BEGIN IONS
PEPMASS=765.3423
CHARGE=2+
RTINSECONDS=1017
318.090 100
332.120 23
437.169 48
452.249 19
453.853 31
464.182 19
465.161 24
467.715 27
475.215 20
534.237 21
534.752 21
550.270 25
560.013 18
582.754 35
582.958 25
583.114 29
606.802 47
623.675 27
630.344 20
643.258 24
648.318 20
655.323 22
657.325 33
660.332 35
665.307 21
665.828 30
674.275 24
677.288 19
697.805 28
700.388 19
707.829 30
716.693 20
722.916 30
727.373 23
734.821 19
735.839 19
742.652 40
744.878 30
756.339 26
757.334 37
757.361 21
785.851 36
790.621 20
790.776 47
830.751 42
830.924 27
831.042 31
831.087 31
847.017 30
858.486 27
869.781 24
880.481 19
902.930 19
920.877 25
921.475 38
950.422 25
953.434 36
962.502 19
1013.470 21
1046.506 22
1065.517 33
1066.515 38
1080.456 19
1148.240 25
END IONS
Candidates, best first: {"DSDFLEKNMSTDK": "fairly high, 90%"}
Formula: C63H100N16O26S | Monoisotopic mass: 1528.6715 Da | Matched intensity: 21% | Bond coverage: 5 of 12 | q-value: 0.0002 | Measured neutral mass: 1528.670 Da | Stretches of unproven order: S2-D3, L5-N8, S10-K13
Fragment annotation: b3 318.090, b4 465.161, y8-H2O++ 467.715, b8++ 475.215, y10++ 606.802, y6-H2O 677.288, y12++ 707.829, parent-H2O++ 756.339, y9 1065.517, y9 isotope 1066.515, b9 1080.456

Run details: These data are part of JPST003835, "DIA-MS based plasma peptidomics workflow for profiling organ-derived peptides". Sample species: Mus musculus. The sample: material: kidney; extract: endogenous peptide extract. The analysis was done without digesting the sample with a protease. The instrument used was timsTOF HT.